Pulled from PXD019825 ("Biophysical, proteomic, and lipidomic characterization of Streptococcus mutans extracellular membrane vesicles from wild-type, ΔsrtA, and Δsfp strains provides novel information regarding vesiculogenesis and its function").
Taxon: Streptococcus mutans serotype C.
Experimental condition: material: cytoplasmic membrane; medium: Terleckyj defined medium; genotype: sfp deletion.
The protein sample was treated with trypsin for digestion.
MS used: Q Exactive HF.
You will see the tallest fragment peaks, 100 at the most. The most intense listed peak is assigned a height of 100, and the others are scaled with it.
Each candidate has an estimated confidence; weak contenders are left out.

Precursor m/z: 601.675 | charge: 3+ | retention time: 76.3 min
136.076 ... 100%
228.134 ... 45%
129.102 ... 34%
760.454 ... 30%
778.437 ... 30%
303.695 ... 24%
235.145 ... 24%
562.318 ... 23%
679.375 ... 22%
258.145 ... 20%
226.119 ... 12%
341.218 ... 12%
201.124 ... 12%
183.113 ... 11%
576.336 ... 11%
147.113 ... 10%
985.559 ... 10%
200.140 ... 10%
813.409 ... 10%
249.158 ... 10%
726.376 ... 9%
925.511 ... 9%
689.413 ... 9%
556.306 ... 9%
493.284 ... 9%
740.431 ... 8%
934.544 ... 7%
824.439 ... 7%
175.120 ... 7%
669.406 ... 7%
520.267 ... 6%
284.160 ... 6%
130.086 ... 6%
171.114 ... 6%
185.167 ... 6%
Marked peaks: y1-H2O (129.102), y1-NH3 (130.086), Imm-Y (136.076), y1 (147.113), int TV-H2O (183.113), a2 (200.140), int TV (201.124), int PQ (226.119), b2 (228.134), y2-NH3 (258.145), b3 (341.218), y9(2+) (493.284), y5 (576.336), y6 (689.413), y7 (760.454), y9 (985.559)
Proposed peptide: INILYSNPQALTTVQK, good, 90%
Elemental formula: C81H135N21O25; Bond coverage: 7 of 15; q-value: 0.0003; Protein match: ABC transporter permease (IGS65_003030, A0AAX1K451); Protein's organism: Streptococcus mutans; Residues whose order the peaks leave open: I1-N2, L4-N7, P8-Q9, T12-Q15
Probable co-eluting peptide: KLDAQIAQGVVSINAFK/3 at m/z 601.34, with b5 (556.306), y6 (679.375), b7 (740.431), b9 (925.511)